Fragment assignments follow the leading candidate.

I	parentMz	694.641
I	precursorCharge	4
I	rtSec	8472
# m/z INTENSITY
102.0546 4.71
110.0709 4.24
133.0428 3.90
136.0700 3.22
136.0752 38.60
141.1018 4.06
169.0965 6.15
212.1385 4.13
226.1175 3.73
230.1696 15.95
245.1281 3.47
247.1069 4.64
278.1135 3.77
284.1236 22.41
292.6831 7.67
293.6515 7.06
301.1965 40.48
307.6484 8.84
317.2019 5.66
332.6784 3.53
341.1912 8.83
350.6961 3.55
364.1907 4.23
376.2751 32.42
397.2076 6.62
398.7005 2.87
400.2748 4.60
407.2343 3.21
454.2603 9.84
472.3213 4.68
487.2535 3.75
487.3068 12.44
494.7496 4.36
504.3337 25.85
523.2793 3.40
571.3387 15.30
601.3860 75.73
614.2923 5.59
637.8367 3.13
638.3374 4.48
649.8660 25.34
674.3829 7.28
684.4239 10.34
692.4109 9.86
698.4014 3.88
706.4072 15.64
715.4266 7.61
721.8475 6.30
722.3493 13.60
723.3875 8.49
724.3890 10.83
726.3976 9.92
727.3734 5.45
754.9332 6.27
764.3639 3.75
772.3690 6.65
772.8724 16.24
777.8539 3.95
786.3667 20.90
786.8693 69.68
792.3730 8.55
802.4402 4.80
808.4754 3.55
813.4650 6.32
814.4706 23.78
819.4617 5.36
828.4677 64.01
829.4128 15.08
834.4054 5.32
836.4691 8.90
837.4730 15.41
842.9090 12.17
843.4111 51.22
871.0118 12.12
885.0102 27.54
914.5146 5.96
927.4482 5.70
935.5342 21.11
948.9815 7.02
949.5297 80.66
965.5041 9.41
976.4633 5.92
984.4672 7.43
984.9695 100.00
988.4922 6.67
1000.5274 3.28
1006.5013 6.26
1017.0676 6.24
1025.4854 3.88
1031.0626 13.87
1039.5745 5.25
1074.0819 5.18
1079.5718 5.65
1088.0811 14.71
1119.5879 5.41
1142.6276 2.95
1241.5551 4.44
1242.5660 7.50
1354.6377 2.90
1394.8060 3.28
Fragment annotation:
  376.2751 y1 +K(+229.16)
  504.3337 y2 +Q
  601.3860 y3 +P
  301.1965 y3++
  715.4266 y4 +N
  400.2748 b2 +(+229.16)-GI
  571.3387 b4 +GN
  684.4239 b5 +L
  813.4650 b6 +E
  914.5146 b7 +T
  1142.6276 b9 +VE
  649.8660 b10++ +R
  706.4072 b11++ +I
  754.9332 b12++ +P
  828.4677 b13++ +F
  885.0102 b14++ +I
  949.5297 b15++ +E
  1031.0626 b16++ +Y
  1088.0811 b17++ +N
  487.3068 y2-NH3
  292.6831 y3-NH3++
  698.4014 y4-NH3
  819.4617 b13-H2O++
  1079.5718 b17-NH3++
  226.1175 int PQ
  245.1281 int PF
  278.1135 int YN
  487.2535 int PFIE
  764.3639 int PFIEYN
  102.0546 imm(E)
  136.0752 imm(Y)
  230.1696 whole tag
Leading candidate: (+229.16)-GIGNLETVERIPFIEYNPQK(+229.16)
Probability: 99%
Next best: none close
Modifications: a TMT 6/10/11-plex tag on the N-terminus and a TMT 6/10/11-plex tag on K20
Monoisotopic mass: 2774.5373 Da
Intensity explained: 45%
Backbone bonds with an ion: 16 of 19
Protein's organism: Felis catus

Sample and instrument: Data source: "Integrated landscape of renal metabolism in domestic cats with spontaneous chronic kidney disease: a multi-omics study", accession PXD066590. The sample was taken from Felis catus. Experimental condition: material: kidney cortex. Digestion of the proteins employed trypsin. Spectrometer: Orbitrap Fusion Lumos.